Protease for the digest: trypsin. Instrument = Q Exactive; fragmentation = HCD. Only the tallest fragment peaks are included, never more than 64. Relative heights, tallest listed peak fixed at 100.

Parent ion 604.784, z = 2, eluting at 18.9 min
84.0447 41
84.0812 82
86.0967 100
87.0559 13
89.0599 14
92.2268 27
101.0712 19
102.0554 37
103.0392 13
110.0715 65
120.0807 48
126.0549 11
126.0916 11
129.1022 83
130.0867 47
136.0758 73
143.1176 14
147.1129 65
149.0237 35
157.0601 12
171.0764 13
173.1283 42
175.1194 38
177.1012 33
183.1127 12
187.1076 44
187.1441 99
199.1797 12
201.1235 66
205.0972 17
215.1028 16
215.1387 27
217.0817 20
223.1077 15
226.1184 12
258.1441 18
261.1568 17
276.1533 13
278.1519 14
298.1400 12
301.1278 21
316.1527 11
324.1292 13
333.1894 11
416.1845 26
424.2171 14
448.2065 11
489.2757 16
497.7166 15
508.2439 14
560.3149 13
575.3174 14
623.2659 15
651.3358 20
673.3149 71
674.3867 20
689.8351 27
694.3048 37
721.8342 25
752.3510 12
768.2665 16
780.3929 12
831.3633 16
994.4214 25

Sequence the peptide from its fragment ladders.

Precursor m/z 604.784, charge 2+, neutral mass 1207.553 Da.

y ladder as read from the C-terminus, with water plus a proton (19.018) as the base:
y1 147.1129: +128.0951 = K
y2 276.1533: +129.0404 = E
y4 508.2439: +232.0906 = a gap (could be M + T, in either order)
y5 623.2659: +115.0220 = D
y6 694.3048: +71.0389 = A
y7 831.3633: +137.0585 = H
y8 994.4214: +163.0581 = Y
Interval from the last y ion to the full peptide (MH+): 214.14 = a gap (could be L/I + T, in either order)

The steps fix [gap 214.14]YHAD[gap 232.0906]EK, where a mass stands for residues that they leave open.

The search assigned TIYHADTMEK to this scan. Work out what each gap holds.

214.14 = TI (calculated 214.132)
232.0906 = TM (calculated 232.088)
Peptide mass: 1207.554 Da (calculated).

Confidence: almost certain
What each peak is: 147.1129 y1 | 276.1533 y2 | 508.2439 y4 | 623.2659 y5 | 694.3048 y6 | 831.3633 y7 | 416.1845 y7^2 | 994.4214 y8 | 497.7166 y8^2 | 215.1387 b2 | 129.1022 y1-18 | 130.0867 y1-17 | 258.1441 y2-18 | 187.1441 a2 | 324.1292 internal HAD | 84.0447 imm E-18 | 84.0812 imm K-17 | 86.0967 imm L/I | 102.0554 imm E | 110.0715 imm H | 136.0758 imm Y